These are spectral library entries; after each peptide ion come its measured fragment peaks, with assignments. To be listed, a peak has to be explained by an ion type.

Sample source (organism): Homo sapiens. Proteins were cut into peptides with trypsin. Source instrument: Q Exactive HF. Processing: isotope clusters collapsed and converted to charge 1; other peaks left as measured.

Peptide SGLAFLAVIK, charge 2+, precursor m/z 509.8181
147.113 54 y1
258.143 61 b3
260.196 72 y2
261.158 34 internal-FL
332.196 83 internal-LAF
403.232 58 internal-AFLA
543.382 33 y5
690.449 66 y6
761.487 100 y7
Confidence: 99%

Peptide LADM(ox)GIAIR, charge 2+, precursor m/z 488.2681
157.133 58 a2
158.092 10 y1-NH3
159.076 8 internal-AD-CO
171.112 6 internal-GI
175.119 62 y1
185.128 35 b2
187.070 9 internal-AD
263.069 12 internal-DM(ox)
271.173 14 y2-NH3
288.202 16 y2
300.155 19 b3
306.694 11 y6-CH4SO++
330.180 5 y6-NH3++
338.697 9 y6++
342.213 4 y3-NH3
359.240 45 y3
433.174 5 internal-DM(ox)GI
440.217 4 b5-CH4SO
472.322 12 y4
529.345 99 y5
612.384 52 y6-CH4SO
676.375 20 y6
727.408 100 y7-CH4SO
791.407 40 y7
798.446 52 y8-CH4SO
862.447 23 y8
Confidence: 99%

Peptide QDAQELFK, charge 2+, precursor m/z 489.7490
147.113 63 y1
226.082 10 b2-H2O
227.066 11 b2-NH3
294.181 38 y2
297.121 10 b3-H2O
315.130 10 b3
407.264 12 y3
536.307 15 y4
554.219 100 b5-H2O
647.344 23 y5-NH3
667.300 26 b6-H2O
735.401 15 y6
Confidence: 99%